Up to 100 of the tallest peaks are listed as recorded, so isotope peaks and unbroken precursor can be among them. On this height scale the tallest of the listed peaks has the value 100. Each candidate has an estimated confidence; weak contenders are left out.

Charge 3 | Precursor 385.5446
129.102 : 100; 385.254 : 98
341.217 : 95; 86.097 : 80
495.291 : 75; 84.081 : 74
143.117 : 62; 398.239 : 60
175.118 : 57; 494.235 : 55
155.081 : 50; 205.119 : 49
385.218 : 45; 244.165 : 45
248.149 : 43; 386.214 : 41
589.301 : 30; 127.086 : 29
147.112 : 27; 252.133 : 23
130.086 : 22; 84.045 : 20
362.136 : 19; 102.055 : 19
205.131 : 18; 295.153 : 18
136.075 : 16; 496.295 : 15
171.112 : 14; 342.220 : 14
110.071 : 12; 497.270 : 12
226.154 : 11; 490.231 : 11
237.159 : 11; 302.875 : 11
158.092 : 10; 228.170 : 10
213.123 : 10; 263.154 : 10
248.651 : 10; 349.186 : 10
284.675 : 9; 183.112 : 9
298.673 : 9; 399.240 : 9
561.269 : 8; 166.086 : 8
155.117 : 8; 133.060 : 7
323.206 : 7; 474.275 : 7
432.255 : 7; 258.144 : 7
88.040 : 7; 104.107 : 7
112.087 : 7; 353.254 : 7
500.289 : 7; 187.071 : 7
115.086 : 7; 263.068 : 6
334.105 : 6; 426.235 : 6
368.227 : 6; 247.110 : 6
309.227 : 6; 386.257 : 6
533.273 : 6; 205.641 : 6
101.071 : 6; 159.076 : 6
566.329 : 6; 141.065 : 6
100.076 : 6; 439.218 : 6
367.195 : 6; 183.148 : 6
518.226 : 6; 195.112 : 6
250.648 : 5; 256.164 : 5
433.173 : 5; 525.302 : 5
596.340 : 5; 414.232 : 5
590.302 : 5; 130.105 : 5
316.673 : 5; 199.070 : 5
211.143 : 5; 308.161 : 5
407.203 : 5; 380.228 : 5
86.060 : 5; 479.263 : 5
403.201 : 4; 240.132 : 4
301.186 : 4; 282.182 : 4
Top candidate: VKVM(ox)DAPGPPK (prob. 99%)
PTMs: oxidation on M4
Chemical formula: C51H87N13O15S
Precursor mass error: -3.9 ppm
Intensity explained: 46%
Bond coverage: 8 of 10
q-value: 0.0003
Residues whose order the peaks leave open: V1-K2, V3-M4
Peak annotations: 84.081 (immonium K-NH3), 88.040 (immonium D), 129.102 (y1-H2O), 130.086 (y1-NH3), 130.105 (y1-H2O+i), 147.112 (y1), 155.117 (b3-H2O^2), 171.112 (y3^2), 211.143 (b2-NH3), 226.154 (y2-H2O), 228.170 (b2), 244.165 (y2), 248.149 (y5^2), 248.651 (y5^2+i), 252.133 (internal PGP), 295.153 (b5^2), 309.227 (b3-H2O), 323.206 (y3-H2O), 334.105 (internal M(ox)DA), 341.217 (y3), 342.220 (y3+i), 349.186 (internal PGPP), 362.136 (internal VM(ox)D), 380.228 (y4-H2O), 398.239 (y4), 399.240 (y4+i), 433.173 (internal VM(ox)DA), 474.275 (b4), 490.231 (internal KVM(ox)D), 495.291 (y5), 496.295 (y5+i), 525.302 (b5-CH4SO), 566.329 (y6), 589.301 (b5), 590.302 (b5+i), 596.340 (b6-CH4SO)

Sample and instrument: The sample originates from Mus musculus. Proteins were cut into peptides with trypsin. Run on Q Exactive, fragmented with HCD.